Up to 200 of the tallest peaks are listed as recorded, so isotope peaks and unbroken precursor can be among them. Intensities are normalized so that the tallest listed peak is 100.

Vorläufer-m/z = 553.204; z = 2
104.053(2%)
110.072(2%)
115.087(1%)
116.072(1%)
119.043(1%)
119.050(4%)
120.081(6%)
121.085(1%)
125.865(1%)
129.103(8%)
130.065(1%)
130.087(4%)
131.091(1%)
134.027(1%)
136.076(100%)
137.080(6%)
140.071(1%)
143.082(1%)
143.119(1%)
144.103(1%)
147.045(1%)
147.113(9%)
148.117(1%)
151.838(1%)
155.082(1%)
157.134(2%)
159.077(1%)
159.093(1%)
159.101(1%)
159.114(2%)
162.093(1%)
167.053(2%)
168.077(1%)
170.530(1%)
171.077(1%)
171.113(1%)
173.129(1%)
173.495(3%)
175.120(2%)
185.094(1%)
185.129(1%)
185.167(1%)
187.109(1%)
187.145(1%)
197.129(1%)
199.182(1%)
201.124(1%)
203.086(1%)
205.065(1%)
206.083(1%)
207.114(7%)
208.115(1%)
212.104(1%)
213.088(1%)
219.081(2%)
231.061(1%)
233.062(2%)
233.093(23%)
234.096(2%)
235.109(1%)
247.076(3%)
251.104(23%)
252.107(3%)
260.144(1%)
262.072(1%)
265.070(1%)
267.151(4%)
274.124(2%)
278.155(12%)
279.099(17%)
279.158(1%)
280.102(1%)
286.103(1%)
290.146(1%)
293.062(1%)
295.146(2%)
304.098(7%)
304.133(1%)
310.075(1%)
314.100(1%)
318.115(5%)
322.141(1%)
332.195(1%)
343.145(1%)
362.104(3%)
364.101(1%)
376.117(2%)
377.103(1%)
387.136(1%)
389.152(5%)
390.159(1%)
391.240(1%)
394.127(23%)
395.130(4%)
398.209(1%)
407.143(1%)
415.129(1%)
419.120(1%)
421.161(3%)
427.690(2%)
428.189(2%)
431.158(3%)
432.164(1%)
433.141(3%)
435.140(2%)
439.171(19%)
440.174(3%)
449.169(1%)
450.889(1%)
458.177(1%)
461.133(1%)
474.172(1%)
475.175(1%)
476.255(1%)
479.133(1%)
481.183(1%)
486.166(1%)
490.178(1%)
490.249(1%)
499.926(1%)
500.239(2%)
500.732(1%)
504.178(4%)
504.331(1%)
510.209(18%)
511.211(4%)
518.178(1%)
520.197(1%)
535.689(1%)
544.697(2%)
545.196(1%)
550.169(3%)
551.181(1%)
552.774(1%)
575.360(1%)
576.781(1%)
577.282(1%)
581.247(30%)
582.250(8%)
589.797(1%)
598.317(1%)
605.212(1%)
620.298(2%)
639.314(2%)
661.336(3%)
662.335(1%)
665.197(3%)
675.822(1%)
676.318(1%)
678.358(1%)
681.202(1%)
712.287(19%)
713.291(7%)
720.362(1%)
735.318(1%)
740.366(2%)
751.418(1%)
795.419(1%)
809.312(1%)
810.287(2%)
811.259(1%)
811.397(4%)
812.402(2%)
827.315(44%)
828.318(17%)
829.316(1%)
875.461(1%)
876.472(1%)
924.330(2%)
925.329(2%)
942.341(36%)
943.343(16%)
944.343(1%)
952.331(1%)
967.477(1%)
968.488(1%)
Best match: YDDMAAC[Carboxymethyl]MK
P(correct): 0.99
Lower-ranked matches: n/a
PTMs: carboxymethylation on C7; Molecular formula: C44H68N10O17S3; Explained intensity: 74%
Interpreted peaks: 104.053 -> imm(M) | 115.087 -> internal AA-CO | 129.103 -> y1-H2O | 130.087 -> y1-NH3 | 131.091 -> y1-NH3 iso1 | 136.076 -> imm(Y) | 137.080 -> imm(Y) iso1 | 143.082 -> internal AA | 147.113 -> y1 | 148.117 -> y1 iso1 | 203.086 -> internal MA | 205.065 -> internal AC[Carboxymethyl]-CO | 219.081 -> internal DM-CO | 231.061 -> internal DD | 233.062 -> internal AC[Carboxymethyl] | 247.076 -> internal DM | 251.104 -> a2 | 252.107 -> a2 iso1 | 260.144 -> y2-H2O | 265.070 -> internal C[Carboxymethyl]M-CO | 274.124 -> internal MAA | 278.155 -> y2 | 279.099 -> b2 | 279.158 -> y2 iso1 | 280.102 -> b2 iso1 | 293.062 -> internal C[Carboxymethyl]M | 304.098 -> internal AAC[Carboxymethyl] | 318.115 -> internal DMA | 362.104 -> internal DDM | 364.101 -> internal AC[Carboxymethyl]M | 376.117 -> b3-H2O | 389.152 -> internal DMAA | 390.159 -> internal DMAA iso1 | 394.127 -> b3 | 395.130 -> b3 iso1 | 421.161 -> y3-H2O | 433.141 -> internal DDMA | 435.140 -> internal MAAC[Carboxymethyl] | 439.171 -> y3 | 440.174 -> y3 iso1 | 510.209 -> y4 | 511.211 -> y4 iso1 | 544.697 -> parent-NH3^2 | 545.196 -> parent-NH3^2 iso1 | 581.247 -> y5 | 582.250 -> y5 iso1 | 712.287 -> y6 | 713.291 -> y6 iso1 | 810.287 -> y7-NH3 | 827.315 -> y7 | 828.318 -> y7 iso1 | 829.316 -> y7 iso2 | 924.330 -> y8-H2O | 925.329 -> y8-H2O iso1 | 942.341 -> y8 | 943.343 -> y8 iso1 | 944.343 -> y8 iso2

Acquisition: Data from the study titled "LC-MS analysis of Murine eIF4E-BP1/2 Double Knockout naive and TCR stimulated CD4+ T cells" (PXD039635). The origin of the sample is Mus musculus. Sample details: material: CD4+ T cells. The enzyme used for digestion was trypsin. The peptides were measured on Orbitrap Fusion.